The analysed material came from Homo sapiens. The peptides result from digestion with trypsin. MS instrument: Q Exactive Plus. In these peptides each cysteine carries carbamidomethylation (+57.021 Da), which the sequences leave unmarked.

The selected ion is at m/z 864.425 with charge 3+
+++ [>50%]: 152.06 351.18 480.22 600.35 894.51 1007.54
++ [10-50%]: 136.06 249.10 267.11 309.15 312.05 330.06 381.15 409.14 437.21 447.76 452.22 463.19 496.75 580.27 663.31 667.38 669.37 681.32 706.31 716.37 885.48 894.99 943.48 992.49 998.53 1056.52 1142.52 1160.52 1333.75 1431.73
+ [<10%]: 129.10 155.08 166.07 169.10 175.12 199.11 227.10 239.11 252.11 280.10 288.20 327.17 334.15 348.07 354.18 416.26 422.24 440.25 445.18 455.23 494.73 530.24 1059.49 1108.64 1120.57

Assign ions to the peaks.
[(175.12, "y1"), (288.20, "y2"), (416.26, "y3"), (600.35, "y5"), (992.49, "y8"), (496.75, "y8^2"), (1431.73, "y13"), (716.37, "y13^2"), (943.48, "y19^2"), (1056.52, "y21^2"), (351.18, "b3"), (480.22, "b4"), (706.31, "b6"), (494.73, "b10^2"), (1059.49, "b11"), (530.24, "b11^2"), (1160.52, "b12"), (669.37, "y6-98"), (894.51, "y8-98"), (447.76, "y8-98^2"), (1108.64, "y10-98"), (1333.75, "y13-98"), (667.38, "y13-98^2"), (1007.54, "y21-98^2"), (334.15, "b3-17"), (463.19, "b4-17"), (1142.52, "b12-18"), (452.22, "a4"), (155.08, "int(PG)"), (169.10, "int(PA)"), (199.11, "int(TP)"), (227.10, "int(EP)"), (239.11, "int(HE-28)"), (249.10, "int(HE-18)"), (252.11, "int(NH)"), (267.11, "int(HE)"), (327.17, "int(GATP)"), (354.18, "int(PAGGA)"), (381.15, "int(NHE)"), (440.25, "int(PGATL)"), (455.23, "int(PAGGAT)")]

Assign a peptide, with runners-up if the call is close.
VNHEPEPAGGATPGATLPKS(ph)PSQLR, very high

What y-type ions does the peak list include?
y1, y2, y3, y5, y8, y13, y19 and y21.